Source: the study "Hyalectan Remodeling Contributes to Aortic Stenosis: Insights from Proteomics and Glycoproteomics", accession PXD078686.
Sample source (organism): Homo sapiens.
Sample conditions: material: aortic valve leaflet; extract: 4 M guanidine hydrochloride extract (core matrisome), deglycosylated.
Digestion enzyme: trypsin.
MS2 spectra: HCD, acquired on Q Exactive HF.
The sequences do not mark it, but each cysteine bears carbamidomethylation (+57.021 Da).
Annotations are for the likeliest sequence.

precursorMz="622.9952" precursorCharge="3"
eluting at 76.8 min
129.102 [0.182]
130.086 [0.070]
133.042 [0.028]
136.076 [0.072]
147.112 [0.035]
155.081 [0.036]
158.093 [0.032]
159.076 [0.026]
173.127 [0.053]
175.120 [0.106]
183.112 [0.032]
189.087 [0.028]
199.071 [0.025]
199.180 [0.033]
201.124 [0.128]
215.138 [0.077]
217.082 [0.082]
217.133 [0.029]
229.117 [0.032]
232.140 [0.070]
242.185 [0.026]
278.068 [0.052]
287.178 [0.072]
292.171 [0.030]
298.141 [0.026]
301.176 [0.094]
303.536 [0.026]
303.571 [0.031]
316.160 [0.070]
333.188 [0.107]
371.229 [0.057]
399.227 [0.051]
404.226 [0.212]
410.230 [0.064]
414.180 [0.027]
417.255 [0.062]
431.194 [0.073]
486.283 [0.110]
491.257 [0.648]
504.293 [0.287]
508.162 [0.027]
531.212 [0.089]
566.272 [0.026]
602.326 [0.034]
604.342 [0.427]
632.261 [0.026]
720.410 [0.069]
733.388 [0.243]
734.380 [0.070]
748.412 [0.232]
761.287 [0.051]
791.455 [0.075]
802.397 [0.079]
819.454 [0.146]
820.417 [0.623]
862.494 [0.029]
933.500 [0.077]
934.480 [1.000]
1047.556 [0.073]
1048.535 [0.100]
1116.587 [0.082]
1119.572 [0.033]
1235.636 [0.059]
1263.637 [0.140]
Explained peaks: [(175.120, "y1"), (232.140, "y2"), (333.188, "y3"), (404.226, "y4"), (491.257, "y5"), (604.342, "y6"), (733.388, "y7"), (820.417, "y8"), (933.500, "y9"), (1048.535, "y10"), (1119.572, "y11"), (417.255, "b3"), (504.293, "b4"), (301.176, "b5 2+"), (748.412, "b6"), (819.454, "b7"), (410.230, "b7 2+"), (934.480, "b8"), (1047.556, "b9"), (1263.637, "b11"), (158.093, "y1-NH3"), (316.160, "y3-NH3"), (802.397, "y8-H2O"), (486.283, "b4-H2O"), (292.171, "b5-H2O 2+"), (1116.587, "b10-H2O"), (791.455, "a7"), (1235.636, "a11"), (159.076, "internal-SA"), (173.127, "internal-LS-CO"), (183.112, "internal-LS-H2O"), (189.087, "internal-SE-CO"), (199.071, "internal-SE-H2O"), (201.124, "internal-LS"), (217.082, "internal-SE"), (229.117, "internal-DL"), (431.194, "internal-PFAD")]
Suggested sequence: RIFSPFADLSELSATGR
Estimated confidence: confident, 99%
Modifications: none | Formula: C83H131N23O26 | Precursor mass error: +0.1 ppm | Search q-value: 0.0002 | Neutral mass: 1865.964 Da | Order not fixed by the main ion series: R1-F3